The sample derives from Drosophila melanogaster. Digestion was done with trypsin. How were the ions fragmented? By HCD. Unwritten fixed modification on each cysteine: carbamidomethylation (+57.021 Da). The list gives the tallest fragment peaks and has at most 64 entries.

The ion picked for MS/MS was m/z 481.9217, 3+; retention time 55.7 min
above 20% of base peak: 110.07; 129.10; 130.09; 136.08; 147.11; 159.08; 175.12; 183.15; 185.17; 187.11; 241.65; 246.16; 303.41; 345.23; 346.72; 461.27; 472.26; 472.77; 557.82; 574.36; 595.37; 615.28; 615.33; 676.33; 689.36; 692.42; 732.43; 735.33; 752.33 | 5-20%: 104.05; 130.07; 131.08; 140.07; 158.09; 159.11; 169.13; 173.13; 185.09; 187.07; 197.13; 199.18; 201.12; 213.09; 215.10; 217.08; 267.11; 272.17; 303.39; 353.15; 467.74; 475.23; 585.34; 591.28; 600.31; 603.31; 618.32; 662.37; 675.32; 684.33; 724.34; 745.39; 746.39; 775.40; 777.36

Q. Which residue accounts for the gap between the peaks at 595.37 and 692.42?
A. For a gap of 97.05, the match is proline (P), with residue mass 97.05.

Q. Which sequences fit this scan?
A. DVDERHPLHGIR (confident)

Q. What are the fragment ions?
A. 175.12 is y1, 345.23 is y3, 241.65 is y4++, 595.37 is y5, 692.42 is y6, 346.72 is y6++, 557.82 is y9++, 615.33 is y10++, 215.10 is b2, 615.28 is b5, 752.33 is b6, 158.09 is y1-NH3, 187.11 is a2, 724.34 is a6, 110.07 is imm(H)